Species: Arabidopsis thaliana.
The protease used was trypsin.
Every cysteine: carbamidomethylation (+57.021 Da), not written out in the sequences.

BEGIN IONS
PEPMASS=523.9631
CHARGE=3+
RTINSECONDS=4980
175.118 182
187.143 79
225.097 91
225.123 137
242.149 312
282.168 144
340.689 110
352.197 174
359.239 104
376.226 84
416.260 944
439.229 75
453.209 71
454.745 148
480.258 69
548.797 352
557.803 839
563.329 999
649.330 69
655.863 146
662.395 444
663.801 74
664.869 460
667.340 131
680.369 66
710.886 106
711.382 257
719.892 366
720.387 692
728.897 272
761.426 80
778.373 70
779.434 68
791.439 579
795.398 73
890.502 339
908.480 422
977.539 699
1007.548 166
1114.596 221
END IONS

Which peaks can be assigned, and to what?
175.118 (y1) | 225.097 (HS internal) | 225.123 (b2-NH3) | 242.149 (b2) | 282.168 (y5++) | 340.689 (b6++) | 352.197 (TIH internal) | 359.239 (y3) | 416.260 (y4) | 439.229 (TIHS internal) | 453.209 (HSVE internal) | 454.745 (b8++) | 480.258 (QTIH internal) | 548.797 (y10-H2O++) | 557.803 (y10++) | 563.329 (y5) | 655.863 (y12-H2O++) | 662.395 (y6) | 664.869 (y12++) | 680.369 (b6) | 719.892 (y13-H2O++) | 720.387 (y13-NH3++) | 728.897 (y13++) | 761.426 (b7-H2O) | 779.434 (b7) | 791.439 (y7) | 890.502 (y8) | 908.480 (b8) | 977.539 (y9) | 1007.548 (b9) | 1114.596 (y10)

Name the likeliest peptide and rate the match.
IQTIHSVEVFGAIR
Chance of being right: 0.99
Alternatives: -